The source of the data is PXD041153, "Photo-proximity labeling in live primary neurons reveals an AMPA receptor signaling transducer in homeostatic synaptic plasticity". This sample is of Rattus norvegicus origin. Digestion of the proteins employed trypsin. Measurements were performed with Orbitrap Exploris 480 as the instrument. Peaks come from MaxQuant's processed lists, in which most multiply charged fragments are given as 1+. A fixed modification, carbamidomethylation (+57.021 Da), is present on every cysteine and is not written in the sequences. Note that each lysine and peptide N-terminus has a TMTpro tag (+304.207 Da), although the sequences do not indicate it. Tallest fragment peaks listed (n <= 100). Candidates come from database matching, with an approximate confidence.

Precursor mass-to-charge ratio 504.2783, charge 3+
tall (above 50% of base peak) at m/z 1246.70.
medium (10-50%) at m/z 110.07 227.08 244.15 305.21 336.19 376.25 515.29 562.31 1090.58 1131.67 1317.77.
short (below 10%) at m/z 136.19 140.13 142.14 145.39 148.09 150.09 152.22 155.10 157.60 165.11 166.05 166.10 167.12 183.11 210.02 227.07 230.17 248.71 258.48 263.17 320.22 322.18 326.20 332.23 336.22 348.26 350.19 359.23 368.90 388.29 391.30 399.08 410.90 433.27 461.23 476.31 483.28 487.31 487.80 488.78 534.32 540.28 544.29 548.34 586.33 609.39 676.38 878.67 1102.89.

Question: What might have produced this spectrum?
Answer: QEHKDVM(ox) 98%

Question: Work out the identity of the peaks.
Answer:
y1 +M(ox)	166.05
b1 +Q	433.27
b2 +E	562.31
b3²⁺ +H	350.19
b4 +K	1131.67
b5 +D	1246.70
a2	534.32
imm. H	110.07
cleaved tag	305.21